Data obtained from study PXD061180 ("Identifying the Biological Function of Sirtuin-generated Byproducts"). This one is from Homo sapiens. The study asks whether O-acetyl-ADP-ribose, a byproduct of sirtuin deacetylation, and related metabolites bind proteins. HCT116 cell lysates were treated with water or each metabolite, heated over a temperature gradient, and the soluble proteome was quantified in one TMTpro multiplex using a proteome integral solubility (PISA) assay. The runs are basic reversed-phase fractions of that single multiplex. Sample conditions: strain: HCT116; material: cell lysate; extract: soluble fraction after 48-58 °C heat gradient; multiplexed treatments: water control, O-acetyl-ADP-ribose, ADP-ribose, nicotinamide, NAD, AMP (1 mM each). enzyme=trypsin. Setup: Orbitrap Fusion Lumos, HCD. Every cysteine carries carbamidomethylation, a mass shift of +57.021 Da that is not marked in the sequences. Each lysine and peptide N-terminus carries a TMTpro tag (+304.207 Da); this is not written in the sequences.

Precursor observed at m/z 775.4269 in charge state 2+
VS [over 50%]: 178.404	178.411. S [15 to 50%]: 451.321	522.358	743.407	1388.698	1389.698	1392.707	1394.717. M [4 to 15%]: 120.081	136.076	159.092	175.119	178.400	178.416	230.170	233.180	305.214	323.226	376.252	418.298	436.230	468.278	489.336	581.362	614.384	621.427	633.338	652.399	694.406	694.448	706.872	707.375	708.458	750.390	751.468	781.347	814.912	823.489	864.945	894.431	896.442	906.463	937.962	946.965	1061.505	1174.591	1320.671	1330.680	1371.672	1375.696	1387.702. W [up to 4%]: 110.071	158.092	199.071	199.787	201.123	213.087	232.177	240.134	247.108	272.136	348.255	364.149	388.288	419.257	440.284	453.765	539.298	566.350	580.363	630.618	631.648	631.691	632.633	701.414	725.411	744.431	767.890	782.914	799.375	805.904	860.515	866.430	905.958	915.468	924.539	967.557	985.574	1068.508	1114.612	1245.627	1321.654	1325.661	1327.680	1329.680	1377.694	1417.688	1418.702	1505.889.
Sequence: ALYVFSEFNR (likely, 65%); something unlisted (long shot, 35%)
Fragment annotation: 305.214 -> cleaved tag, 120.081 -> imm. F, 376.252 -> b1, 175.119 -> y1, 136.076 -> imm. Y, 751.468 -> b4, 652.399 -> b3, 489.336 -> b2, 1061.505 -> y8, 1174.591 -> y9, 436.230 -> y3, 1114.612 -> b7, 348.255 -> a1, 967.557 -> b6-H2O, 272.136 -> y2-NH3, 799.375 -> y6, 985.574 -> b6, 158.092 -> y1-NH3